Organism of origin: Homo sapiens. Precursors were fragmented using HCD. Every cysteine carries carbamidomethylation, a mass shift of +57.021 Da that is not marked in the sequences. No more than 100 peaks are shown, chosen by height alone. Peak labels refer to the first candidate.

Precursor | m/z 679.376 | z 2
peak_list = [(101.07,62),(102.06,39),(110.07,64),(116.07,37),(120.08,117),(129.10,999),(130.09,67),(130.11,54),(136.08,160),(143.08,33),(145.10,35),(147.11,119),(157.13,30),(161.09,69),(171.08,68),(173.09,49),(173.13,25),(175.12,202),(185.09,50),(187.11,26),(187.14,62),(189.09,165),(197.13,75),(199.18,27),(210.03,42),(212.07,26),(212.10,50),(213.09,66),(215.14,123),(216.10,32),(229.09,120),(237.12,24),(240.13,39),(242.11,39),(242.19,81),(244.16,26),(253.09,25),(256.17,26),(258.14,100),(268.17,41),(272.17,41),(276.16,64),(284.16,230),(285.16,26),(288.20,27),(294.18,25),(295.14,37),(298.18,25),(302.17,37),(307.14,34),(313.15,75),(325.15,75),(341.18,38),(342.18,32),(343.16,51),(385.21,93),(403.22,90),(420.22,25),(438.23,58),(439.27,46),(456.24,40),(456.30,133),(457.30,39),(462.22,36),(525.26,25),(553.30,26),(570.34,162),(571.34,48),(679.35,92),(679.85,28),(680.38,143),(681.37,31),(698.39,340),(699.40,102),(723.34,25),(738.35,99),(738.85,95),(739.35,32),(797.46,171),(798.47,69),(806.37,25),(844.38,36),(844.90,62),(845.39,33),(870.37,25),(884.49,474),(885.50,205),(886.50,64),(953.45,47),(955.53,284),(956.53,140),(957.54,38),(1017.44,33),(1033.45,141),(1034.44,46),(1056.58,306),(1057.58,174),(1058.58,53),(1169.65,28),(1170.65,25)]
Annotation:
884.49  y8
698.39  y6
1056.58  y10
955.53  y9
284.16  b3-H2O
885.50  y8 isotope
175.12  y1
1057.58  y10 isotope
797.46  y7
189.09  b2
570.34  y5
956.53  y9 isotope
456.30  y4
215.14  internal TI
699.40  y6 isotope
258.14  internal ASV
385.21  b4-H2O
403.22  b4
197.13  internal TI-H2O
161.09  a2
798.47  y7 isotope
171.08  b2-H2O
886.50  y8 2nd isotope
101.07  imm. Q
187.14  internal TI-CO
1058.58  y10 2nd isotope
212.10  internal NP
173.09  internal TA
571.34  y5 isotope
439.27  y4-NH3
456.24  b5-H2O
457.30  y4 isotope
240.13  internal ASV-H2O
957.54  y9 2nd isotope
302.17  b3
145.10  internal TA-CO
342.18  internal VQN
681.37  y6-NH3
288.20  y2
187.11  internal SV
285.16  b3-H2O isotope
Best candidate: STITASVQNPALR 99%
Calculated monoisotopic mass: 1356.7361 Da; Matched intensity: 53%; Protein match: Stalled ribosome sensor GCN1 (GCN1, Q92616); Precursor neutral mass: 1356.737 Da